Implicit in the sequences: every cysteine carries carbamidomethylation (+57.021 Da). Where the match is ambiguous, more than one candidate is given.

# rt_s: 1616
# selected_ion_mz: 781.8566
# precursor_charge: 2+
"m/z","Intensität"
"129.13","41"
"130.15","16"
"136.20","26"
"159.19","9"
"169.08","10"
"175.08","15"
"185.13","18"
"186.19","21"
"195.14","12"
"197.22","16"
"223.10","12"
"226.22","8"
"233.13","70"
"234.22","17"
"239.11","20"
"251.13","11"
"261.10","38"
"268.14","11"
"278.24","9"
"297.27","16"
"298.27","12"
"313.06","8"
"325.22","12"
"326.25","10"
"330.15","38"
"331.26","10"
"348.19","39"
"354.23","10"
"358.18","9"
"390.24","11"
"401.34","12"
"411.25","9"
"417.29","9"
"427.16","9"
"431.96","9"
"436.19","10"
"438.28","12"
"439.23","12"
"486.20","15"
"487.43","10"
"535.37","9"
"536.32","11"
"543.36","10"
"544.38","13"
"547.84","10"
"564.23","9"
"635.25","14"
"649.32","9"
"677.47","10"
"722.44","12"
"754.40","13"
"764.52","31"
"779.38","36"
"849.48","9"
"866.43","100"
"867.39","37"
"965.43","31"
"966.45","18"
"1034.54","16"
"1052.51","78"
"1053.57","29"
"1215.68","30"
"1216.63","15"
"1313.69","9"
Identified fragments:
175.08	y1
223.10	a2
233.13	b2-H2O
251.13	b2
330.15	b3-H2O
348.19	b3
390.24	y4
635.25	y7
722.44	y8
779.38	y9
866.43	y10
867.39	y10 M+1
965.43	y11
966.45	y11 M+1
1034.54	y12-H2O
1052.51	y12
1053.57	y12 M+1
1215.68	y13
1216.63	y13 M+1
Suggested sequence: YSPYSVSGSGSTAGSR (secure)
PTMs: none | Calculated mass: 1561.7009 Da | Precursor mass error: -1.4 ppm | Explained intensity: 50% | Bonds covered: 10 of 15 | Protein match: Plectin (PLEC, Q15149) | Residues: 4612-4627 | Species: Homo sapiens | Peptide ends: one end was not made by the enzyme | Order taken from the database: Y1-S2, G10-T12, A13-S15

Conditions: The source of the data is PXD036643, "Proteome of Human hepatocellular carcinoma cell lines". The origin of the sample is Homo sapiens. Experimental condition: run type: fraction series; strain: HCCLM3; material: cultured cells; health: hepatocellular carcinoma; medium: DMEM with 10% fetal bovine serum; extract: whole-cell lysate tryptic peptides, high-pH reversed-phase fractionated; fraction: 3. Proteins were proteolysed with trypsin. Fragment spectra were generated by HCD and measured on Q Exactive HF. The fragment scans are low resolution (about ±0.5 m/z).